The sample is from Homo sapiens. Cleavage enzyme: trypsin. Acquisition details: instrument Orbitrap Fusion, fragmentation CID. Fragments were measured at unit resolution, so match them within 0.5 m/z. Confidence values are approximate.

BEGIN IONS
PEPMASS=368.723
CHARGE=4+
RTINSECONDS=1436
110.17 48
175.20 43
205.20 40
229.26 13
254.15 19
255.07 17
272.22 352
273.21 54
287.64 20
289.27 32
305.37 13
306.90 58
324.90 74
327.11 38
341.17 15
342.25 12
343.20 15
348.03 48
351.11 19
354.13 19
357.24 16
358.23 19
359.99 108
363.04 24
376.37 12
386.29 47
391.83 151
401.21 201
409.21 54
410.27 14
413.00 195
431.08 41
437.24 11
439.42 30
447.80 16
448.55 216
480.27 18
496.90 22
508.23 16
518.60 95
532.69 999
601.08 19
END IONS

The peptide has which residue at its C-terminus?
R = arginine.

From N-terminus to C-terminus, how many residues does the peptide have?
Length: 11 residues.

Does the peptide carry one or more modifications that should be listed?
Yes, the following: a TMT 6/10/11-plex tag on the N-terminus.

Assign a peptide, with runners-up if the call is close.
{"[TMT6plex]-LLRPDAPAHPR": 0.99}

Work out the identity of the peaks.
110.17 (Imm-H), 175.20 (y1), 205.20 (y3++), 272.22 (y2), 289.27 (y5++), 306.90 (b3++), 324.90 (y6++), 401.21 (b9+++), 409.21 (y3), 410.27 (y3 iso1), 413.00 (b5++), 431.08 (y8++), 448.55 (b6++), 496.90 (b7++), 532.69 (b8++)

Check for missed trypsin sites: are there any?
None.